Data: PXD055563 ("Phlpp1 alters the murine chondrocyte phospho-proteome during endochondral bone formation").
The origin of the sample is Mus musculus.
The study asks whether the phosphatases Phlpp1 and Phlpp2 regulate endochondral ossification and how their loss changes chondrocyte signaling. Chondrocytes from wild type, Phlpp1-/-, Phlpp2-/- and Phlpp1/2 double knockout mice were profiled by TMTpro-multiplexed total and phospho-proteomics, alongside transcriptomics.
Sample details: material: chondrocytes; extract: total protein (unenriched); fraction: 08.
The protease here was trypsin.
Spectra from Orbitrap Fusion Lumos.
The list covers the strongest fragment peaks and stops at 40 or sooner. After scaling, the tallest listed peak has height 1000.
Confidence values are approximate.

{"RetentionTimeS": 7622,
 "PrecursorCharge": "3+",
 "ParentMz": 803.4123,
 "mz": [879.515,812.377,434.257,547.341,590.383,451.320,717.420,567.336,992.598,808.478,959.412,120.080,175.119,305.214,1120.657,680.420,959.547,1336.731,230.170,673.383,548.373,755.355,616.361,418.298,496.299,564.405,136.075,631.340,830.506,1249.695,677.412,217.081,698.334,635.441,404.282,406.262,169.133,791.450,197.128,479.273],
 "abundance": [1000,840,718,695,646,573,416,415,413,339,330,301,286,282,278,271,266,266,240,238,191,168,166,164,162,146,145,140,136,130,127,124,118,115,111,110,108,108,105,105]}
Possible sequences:
  [TMTpro]-ELC[Trioxidation]GGM[Oxidation]ISEQIAQLAAHLR, 0.90
Molecular formula: C94[13C]7H171N27[15N]2O34S2
Explained intensity: 62%
Backbone bonds with an ion: 16 of 18
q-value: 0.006
Protein match: Collagen, type IX, alpha 3 (Col9a3, A2ACT7)
Species: Mus musculus
Peak assignments: 175.119: y1; 217.081: internal SE; 305.214: whole tag; 406.262: a1; 434.257: b1; 479.273: y4-NH3; 496.299: y4; 547.341: b2; 567.336: y5; 680.420: y6; 698.334: b3; 755.355: b4; 791.450: y7-NH3; 808.478: y7; 812.377: b5; 879.515: y8; 959.412: b6; 992.598: y9; 1120.657: y10; 1249.695: y11; 1336.731: y12